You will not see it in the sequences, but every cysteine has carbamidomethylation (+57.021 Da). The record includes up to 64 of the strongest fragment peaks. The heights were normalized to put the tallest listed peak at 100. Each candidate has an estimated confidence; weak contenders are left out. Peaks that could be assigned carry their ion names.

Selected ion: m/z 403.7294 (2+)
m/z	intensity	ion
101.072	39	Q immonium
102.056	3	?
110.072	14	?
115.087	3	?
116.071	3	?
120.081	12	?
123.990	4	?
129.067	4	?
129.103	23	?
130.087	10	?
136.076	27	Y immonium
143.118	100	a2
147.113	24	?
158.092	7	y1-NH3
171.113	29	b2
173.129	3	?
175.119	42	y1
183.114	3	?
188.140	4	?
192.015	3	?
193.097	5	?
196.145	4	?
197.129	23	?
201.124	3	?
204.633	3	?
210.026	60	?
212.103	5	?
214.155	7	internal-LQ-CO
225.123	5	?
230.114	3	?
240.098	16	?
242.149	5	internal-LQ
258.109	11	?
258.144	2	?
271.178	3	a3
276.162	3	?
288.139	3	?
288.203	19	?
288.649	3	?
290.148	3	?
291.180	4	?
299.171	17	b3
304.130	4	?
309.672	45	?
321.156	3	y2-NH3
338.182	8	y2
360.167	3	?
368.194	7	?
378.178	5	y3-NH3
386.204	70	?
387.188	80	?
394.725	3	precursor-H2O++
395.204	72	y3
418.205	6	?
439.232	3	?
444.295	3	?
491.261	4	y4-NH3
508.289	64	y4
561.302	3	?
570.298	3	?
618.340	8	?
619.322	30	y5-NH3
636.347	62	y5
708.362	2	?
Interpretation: GLQIGYR
Reliability: secure
PTMs: none | Molecular formula: C36H59N11O10 | Precursor mass error: -0.5 ppm | Explained intensity: 50% | Cleavages seen: 5 of 6 | Source protein: Nebulin-related-anchoring protein (NRAP, Q86VF7) | Position in protein: 1560-1566 | Species: Homo sapiens | Precursor neutral mass: 805.444 Da | Order not fixed by the main ion series: G1-L2

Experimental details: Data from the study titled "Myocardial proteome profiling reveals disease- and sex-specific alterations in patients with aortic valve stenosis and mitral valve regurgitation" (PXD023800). The biological source of the sample is Homo sapiens. The sample: run type: pooled QC; method: Q Exactive HF-X, label-free data-dependent acquisition, unfractionated. Cleaved with trypsin. Acquired with HCD fragmentation.